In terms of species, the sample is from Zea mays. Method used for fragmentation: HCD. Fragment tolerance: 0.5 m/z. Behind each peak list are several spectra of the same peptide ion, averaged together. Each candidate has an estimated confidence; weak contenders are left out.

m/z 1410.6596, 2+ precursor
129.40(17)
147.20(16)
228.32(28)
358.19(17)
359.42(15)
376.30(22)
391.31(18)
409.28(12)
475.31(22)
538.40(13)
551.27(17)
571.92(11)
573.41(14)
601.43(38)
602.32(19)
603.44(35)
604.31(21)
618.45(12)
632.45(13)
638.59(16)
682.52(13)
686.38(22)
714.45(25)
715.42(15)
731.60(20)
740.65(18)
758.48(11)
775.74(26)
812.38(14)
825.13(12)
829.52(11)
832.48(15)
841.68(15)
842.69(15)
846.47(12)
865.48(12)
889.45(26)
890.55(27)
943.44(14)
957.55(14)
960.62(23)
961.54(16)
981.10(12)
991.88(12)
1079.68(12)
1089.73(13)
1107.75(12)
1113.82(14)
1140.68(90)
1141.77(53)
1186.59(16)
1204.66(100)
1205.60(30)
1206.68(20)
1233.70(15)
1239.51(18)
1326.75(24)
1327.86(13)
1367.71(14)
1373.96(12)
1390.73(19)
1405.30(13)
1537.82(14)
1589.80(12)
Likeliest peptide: AGVLYNIQYM(ox)NFWPM(ox)AGGGDGAVQTK
Confidence in the match: almost certain
PTMs: oxidation on M10 and oxidation on M15 | Share of listed intensity explained: 45% | Bonds covered: 14 of 25 | Residues whose order the peaks leave open: A1-V3, L4-N6, Q8-N11, G18-D20, G21-A22, Q24-T25
Ions assigned: 147.20 (y1); 376.30 (y3); 475.31 (y4); 603.44 (y6); 832.48 (y9); 889.45 (y10); 960.62 (y11); 1107.75 (y12); 1204.66 (y13); 1390.73 (y14); 1537.82 (y15); 228.32 (b3); 618.45 (b6); 731.60 (b7); 758.48 (y8-NH3); 943.44 (y11-NH3); 1186.59 (y13-H2O); 601.43 (b6-NH3); 714.45 (b7-NH3); 841.68 (b8-H2O); 842.69 (b8-NH3); 602.32 (b6-NH3 13C); 715.42 (b7-NH3 13C); 961.54 (y11 13C); 1205.60 (y13 13C)